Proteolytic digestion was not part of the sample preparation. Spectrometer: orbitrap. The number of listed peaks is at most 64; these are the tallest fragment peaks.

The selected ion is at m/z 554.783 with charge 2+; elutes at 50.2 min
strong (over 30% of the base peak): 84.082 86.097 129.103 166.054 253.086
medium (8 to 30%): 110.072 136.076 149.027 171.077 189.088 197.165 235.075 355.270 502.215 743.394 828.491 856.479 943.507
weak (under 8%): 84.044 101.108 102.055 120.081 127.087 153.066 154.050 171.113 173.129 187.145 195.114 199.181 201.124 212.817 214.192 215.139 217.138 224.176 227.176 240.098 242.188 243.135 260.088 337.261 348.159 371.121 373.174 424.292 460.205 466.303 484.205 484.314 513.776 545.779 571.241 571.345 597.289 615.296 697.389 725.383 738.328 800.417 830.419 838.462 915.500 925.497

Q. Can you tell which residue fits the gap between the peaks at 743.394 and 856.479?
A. Observed 113.085, residue mass 113.084, matched to leucine or isoleucine (L/I).

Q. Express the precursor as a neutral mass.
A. Computed: 1107.551 Da. Method: (m/z − 1.00728) × 2.

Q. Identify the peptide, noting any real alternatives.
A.
  KLLESGDLSM[Oxidation] - secure

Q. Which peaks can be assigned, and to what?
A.
| m/z | ion |
|---|---|
| 166.054 | y1 |
| 253.086 | y2 |
| 242.188 | b2 |
| 355.270 | b3 |
| 484.314 | b4 |
| 571.345 | b5 |
| 743.394 | b7 |
| 856.479 | b8 |
| 943.507 | b9 |
| 189.088 | y2-CH4SO |
| 235.075 | y2-H2O |
| 348.159 | y3-H2O |
| 224.176 | b2-H2O |
| 337.261 | b3-H2O |
| 466.303 | b4-H2O |
| 725.383 | b7-H2O |
| 838.462 | b8-H2O |
| 925.497 | b9-H2O |
| 101.108 | a1 |
| 214.192 | a2 |
| 545.779 | precursor-H2O²⁺ |
| 173.129 | internal LS-CO |
| 199.181 | internal LL-CO |
| 201.124 | internal LS |
| 215.139 | internal LE-CO |
| 227.176 | internal LL |
| 243.135 | internal LE |
| 260.088 | internal SGD |
| 373.174 | internal SGDL |
| 84.044 | immonium E-H2O |
| 84.082 | immonium K-NH3 |
| 86.097 | immonium L/I |
| 102.055 | immonium E |

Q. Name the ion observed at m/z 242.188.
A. That's b2 at m/z 242.188, in other words the first 2 residues (KL), charge 1+.